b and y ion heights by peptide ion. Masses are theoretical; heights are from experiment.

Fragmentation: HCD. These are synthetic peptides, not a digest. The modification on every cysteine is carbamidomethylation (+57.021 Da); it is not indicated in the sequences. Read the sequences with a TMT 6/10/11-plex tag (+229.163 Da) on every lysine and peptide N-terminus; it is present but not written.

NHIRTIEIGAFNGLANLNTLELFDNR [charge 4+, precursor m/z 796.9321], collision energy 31
175.119 5 y1
289.162 20 y2
404.189 8 y3
532.633 5 b12^3
547.319 5 b7^2
551.257 17 y4
551.641 39 b13^3
589.335 5 b14^3
603.861 5 b8^2
613.014 3 b15^3
632.372 7 b9^2
651.029 3 b16^3
664.341 20 y5
667.891 25 b10^2
688.723 27 b17^3
741.425 20 b11^2
760.420 12 b19^3
793.384 34 y6
798.446 19 b12^2
826.957 100 b13^2
883.499 39 b14^2
906.468 24 y7
919.018 34 b15^2
976.039 41 b16^2
1007.516 20 y8
1032.581 14 b17^2
1089.603 7 b18^2
1121.559 39 y9
1234.643 7 y10
1261.190 2 b21^2
1348.686 8 y11
1419.723 5 y12

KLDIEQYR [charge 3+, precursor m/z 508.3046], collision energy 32
175.119 25 y1
294.218 11 b1^2
338.182 2 y2
350.760 9 b2^2
408.273 100 b3^2
464.815 16 b4^2
466.241 10 y3
529.337 41 b5^2
593.366 46 b6^2
595.283 5 y4
674.897 20 b7^2
708.367 47 y5
823.394 9 y6
936.479 9 y7
1057.666 2 b5

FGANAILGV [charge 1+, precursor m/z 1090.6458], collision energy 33
377.239 16 b1
434.260 12 b2
505.297 18 b3
619.340 49 b4
690.377 100 b5
803.461 82 b6
916.545 35 b7
973.567 11 b8

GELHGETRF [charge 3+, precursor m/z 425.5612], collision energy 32
166.086 2 y1
287.192 5 b1
322.187 1 y2
333.692 12 b4^2
362.203 5 b5^2
373.683 24 y6^2
423.235 27 y3
426.724 5 b6^2
430.225 4 y7^2
477.248 1 b7^2
529.318 91 b3
552.278 9 y4
609.299 100 y5
666.377 1 b4
746.358 10 y6

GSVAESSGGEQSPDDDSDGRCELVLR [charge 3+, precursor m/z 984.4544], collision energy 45
175.119 100 y1
287.192 24 b1
288.203 19 y2
374.224 60 b2
387.271 16 y3
473.292 69 b3
500.355 31 y4
501.779 59 y8^2
544.329 70 b4
602.809 19 y10^2
629.398 17 y5
660.322 15 y11^2
673.372 62 b5
717.836 6 y12^2
760.404 23 b6
789.429 32 y6
823.876 3 y14^2
847.436 16 b7
904.457 12 b8
961.479 24 b9
1002.551 9 y8
1090.521 17 b10
1218.580 4 b11

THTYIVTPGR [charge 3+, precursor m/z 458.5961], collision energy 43
165.100 8 y3^2
175.119 81 y1
232.140 13 y2
234.642 93 b2^2
285.166 76 b3^2
329.193 100 y3
331.218 95 b1
366.698 8 b4^2
430.241 43 y4
468.277 99 b2
529.309 65 y5
569.324 35 b3
642.393 27 y6
732.388 8 b4
805.457 7 y7
906.504 1 y8

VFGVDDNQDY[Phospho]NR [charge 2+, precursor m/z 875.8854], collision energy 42
175.119 62 y1
289.162 13 y2
329.239 100 b1
476.307 35 b2
532.192 64 y3
533.328 51 b3
632.397 25 b4
647.219 10 y4
747.424 27 b5
862.451 28 b6
889.320 29 y6
976.494 8 b7
1004.347 18 y7
1104.552 4 b8
1119.374 5 y8
1219.579 5 b9
1275.464 4 y10
1422.532 4 y11